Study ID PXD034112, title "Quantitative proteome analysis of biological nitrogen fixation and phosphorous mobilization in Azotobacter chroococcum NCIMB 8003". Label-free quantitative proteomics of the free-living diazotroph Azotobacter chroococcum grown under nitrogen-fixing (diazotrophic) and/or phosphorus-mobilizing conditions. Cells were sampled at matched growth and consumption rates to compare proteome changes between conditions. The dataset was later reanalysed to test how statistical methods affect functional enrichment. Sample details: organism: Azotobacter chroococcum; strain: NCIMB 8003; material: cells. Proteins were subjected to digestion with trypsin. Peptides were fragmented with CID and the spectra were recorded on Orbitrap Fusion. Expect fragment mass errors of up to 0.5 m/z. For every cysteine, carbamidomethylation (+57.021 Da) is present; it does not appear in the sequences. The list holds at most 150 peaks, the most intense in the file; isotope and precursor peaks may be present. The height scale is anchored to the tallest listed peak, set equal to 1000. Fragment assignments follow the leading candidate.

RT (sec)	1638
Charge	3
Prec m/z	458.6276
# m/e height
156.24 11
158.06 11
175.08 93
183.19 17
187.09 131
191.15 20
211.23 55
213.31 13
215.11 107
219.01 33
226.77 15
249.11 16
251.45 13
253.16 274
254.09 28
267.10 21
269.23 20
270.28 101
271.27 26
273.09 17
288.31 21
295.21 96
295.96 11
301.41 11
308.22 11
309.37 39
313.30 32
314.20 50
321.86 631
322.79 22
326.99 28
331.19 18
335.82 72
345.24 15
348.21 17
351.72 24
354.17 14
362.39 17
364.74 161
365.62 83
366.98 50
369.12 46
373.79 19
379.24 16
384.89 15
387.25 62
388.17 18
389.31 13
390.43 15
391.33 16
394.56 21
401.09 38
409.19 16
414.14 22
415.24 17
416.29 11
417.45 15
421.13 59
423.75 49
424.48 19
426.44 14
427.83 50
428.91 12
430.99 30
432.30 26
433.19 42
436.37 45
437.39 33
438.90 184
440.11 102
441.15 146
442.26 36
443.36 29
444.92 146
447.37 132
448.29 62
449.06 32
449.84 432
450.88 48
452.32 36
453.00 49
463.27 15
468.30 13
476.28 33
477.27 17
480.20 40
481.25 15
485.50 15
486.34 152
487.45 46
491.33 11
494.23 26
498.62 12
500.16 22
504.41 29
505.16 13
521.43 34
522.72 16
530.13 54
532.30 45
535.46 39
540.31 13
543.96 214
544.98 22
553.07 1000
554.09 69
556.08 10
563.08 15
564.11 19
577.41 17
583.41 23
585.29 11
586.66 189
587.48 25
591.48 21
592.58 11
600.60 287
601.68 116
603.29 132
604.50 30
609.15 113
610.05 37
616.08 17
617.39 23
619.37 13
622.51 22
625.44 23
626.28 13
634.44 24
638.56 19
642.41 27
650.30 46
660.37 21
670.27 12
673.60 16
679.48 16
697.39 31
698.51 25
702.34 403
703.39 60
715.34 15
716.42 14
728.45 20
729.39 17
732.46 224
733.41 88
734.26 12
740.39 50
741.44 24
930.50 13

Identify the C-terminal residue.
Arginine (R)

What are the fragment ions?
553.07 is y9²⁺, 321.86 is y5²⁺, 600.60 is b10²⁺, 253.16 is b2-NH3 or y6³⁺, 732.46 is b6, 543.96 is b9²⁺ or y9-H2O²⁺, 438.90 is y7-H2O²⁺, 486.34 is y4, 444.92 is b7²⁺, 215.11 is y5³⁺, 270.28 is b2, 175.08 is y1, 733.41 is b6 13C, 387.25 is y3, 487.45 is y4 13C, 642.41 is y5, 617.39 is b5, 288.31 is y2, 388.17 is y3 13C

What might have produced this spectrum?
LRPLHDRVVIR (99%)

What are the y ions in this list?
y1, y2, y3, y4, y5 and y9.